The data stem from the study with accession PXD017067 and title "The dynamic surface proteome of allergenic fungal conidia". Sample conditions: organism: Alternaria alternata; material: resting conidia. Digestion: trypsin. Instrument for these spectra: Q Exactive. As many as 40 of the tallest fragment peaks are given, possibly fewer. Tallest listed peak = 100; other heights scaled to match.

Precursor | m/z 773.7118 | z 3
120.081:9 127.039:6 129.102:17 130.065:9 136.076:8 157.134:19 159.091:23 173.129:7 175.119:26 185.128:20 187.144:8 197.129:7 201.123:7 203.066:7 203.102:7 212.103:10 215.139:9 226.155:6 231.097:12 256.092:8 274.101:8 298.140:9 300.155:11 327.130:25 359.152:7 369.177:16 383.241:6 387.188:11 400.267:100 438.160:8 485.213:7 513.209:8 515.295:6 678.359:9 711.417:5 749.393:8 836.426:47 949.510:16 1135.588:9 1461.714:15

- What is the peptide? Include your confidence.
  IADSITEQPNDWISAYDPKR
Probability correct: 0.99

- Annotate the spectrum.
  400.27 is y3, 836.43 is y7, 175.12 is y1, 327.13 is internal PND, 159.09 is immonium W, 185.13 is b2, 157.13 is a2, 949.51 is y8, 369.18 is b4-H2O, 1461.71 is y12, 231.10 is internal TE, 387.19 is b4, 300.16 is b3, 212.10 is internal PN, 215.14 is internal IT, 678.36 is y5, 1135.59 is y9, 749.39 is y6, 256.09 is internal ADS-H2O, 513.21 is internal PNDW, 187.14 is internal IT-CO, 274.10 is internal ADS, 136.08 is immonium Y, 201.12 is internal SI, 203.07 is internal DS, 203.10 is internal TE-CO, 173.13 is internal SI-CO, 197.13 is internal IT-H2O, 383.24 is y3-NH3, 226.16 is internal PK, 515.30 is y4

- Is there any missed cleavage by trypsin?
  The count is 1, after K19.

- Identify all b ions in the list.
  b2, b3 and b4.

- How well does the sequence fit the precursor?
  A theoretical m/z of 773.7132 puts the error at -1.9 ppm.

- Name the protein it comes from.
  Rieske domain-containing protein (AA0117_g9239, A0A4Q4N9Z2, Alternaria alternata), residues 414 to 433 (shared; other genes: 1).